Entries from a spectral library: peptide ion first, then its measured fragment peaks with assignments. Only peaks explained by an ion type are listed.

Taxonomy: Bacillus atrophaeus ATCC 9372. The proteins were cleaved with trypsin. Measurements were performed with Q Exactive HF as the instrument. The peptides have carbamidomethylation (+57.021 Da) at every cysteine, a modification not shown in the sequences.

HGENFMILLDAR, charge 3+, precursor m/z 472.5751
<peaks>
104.053/47.7 [Imm-M]
120.081/54.2 [Imm-F]
175.118/29.8 [y1]
246.155/100.0 [y2]
306.118/12.7 [b3-H2O]
361.185/16.4 [y3]
438.171/32.0 [b4]
474.266/26.6 [y4]
557.241/16.4 [a5]
585.242/93.8 [b5]
587.352/56.9 [y5]
700.438/47.2 [y6]
716.279/43.8 [b6]
829.360/20.8 [b7]
</peaks>
Match confidence: very high, 99%

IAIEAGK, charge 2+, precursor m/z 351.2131
<peaks>
84.045/3.0 [Imm-E-H2O]
84.081/6.8 [Imm-K-NH3]
86.097/100.0 [Imm-L/I]
129.102/10.1 [y1-H2O]
130.086/3.3 [y1-NH3]
147.113/6.0 [y1]
157.133/23.4 [a2]
185.128/14.6 [b2]
186.124/1.6 [y2-H2O]
204.134/9.2 [y2]
215.138/1.7 [int(IE-CO)]
243.134/2.4 [int(IE)]
258.144/1.2 [y3-NH3]
275.171/18.1 [y3]
314.171/3.6 [int(AIE)]
385.207/1.4 [int(AIEA)]
386.202/4.6 [y4-H2O]
404.213/8.3 [y4]
517.298/14.7 [y5]
588.336/12.1 [y6]
</peaks>
Match confidence: very high, 99%

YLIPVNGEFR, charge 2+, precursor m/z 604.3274
<peaks>
86.097/21.3 [Imm-L/I]
120.081/1.2 [Imm-F]
136.075/15.9 [Imm-Y]
169.133/7.3 [int(PV-CO)]
175.118/3.2 [y1]
197.128/4.7 [int(PV)]
249.159/51.6 [a2]
277.154/56.0 [b2]
311.170/1.4 [int(PVN)]
322.186/6.3 [y2]
390.237/1.4 [b3]
409.710/19.9 [y7^2+]
466.254/2.7 [y8^2+]
508.251/1.6 [y4]
622.293/13.7 [y5]
721.363/6.4 [y6]
800.407/1.1 [y7-H2O]
801.387/3.4 [y7-NH3]
818.413/100.0 [y7]
931.494/11.5 [y8]
</peaks>
Match confidence: very high, 99%

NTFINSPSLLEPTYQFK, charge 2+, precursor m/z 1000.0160
<peaks>
185.091/3.1 [int(SP)]
188.102/7.4 [a2]
198.087/9.6 [b2-H2O]
202.082/5.4 [int(NS)]
216.098/39.6 [b2]
221.127/2.5 [int(TF-CO)]
228.134/4.4 [int(IN)]
233.164/9.9 [int(FI-CO)]
249.122/3.9 [int(TF)]
261.159/5.5 [int(FI)]
280.165/2.5 [int(PSL-H2O)]
292.127/2.6 [int(YQ)]
294.180/6.7 [y2]
298.174/2.8 [int(PSL)]
315.164/3.5 [int(INS)]
335.172/11.5 [a3]
345.155/29.1 [b3-H2O]
363.166/53.4 [b3]
375.202/6.3 [int(FIN)]
404.229/3.5 [y3-H2O]
405.214/4.9 [y3-NH3]
422.238/6.6 [y3]
448.255/3.8 [a4]
458.237/2.8 [b4-H2O]
476.251/12.5 [b4]
490.227/9.9 [int(PTYQ)]
540.302/5.4 [int(PSLLE)]
573.269/4.1 [b5-NH3]
585.306/8.6 [y4]
590.291/2.5 [b5]
637.292/5.1 [int(PTYQF)]
659.317/4.9 [b6-H2O]
660.295/6.8 [b6-NH3]
661.850/3.2 [y11^2+]
677.317/9.2 [b6]
686.343/3.1 [y5]
696.359/3.0 [y12-H2O^2+]
765.390/4.9 [y6-H2O]
766.367/5.1 [y6-NH3]
783.403/100.0 [y6]
894.437/13.1 [y7-H2O]
912.447/24.6 [y7]
1025.530/18.6 [y8]
1138.603/7.1 [y9]
1225.638/7.6 [y10]
1304.674/4.2 [y11-H2O]
1305.666/4.9 [y11-NH3]
1322.697/75.9 [y11]
1391.700/2.6 [y12-H2O]
1409.717/24.0 [y12]
1506.761/11.9 [y13-NH3]
1523.774/37.2 [y13]
1636.860/11.7 [y14]
</peaks>
Match confidence: very high, 99%

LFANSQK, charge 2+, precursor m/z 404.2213
<peaks>
60.045/16.5 [Imm-S]
84.081/22.8 [Imm-K-NH3]
86.097/100.0 [Imm-L/I]
120.081/60.3 [Imm-F]
129.102/40.1 [y1-H2O]
130.086/10.3 [y1-NH3]
147.113/21.2 [y1]
233.164/38.6 [a2]
257.158/3.3 [y2-H2O]
258.145/5.4 [y2-NH3]
261.159/8.8 [b2]
362.200/7.8 [y3]
476.242/5.7 [y4]
547.284/33.2 [y5]
694.341/6.0 [y6]
</peaks>
Match confidence: very high, 99%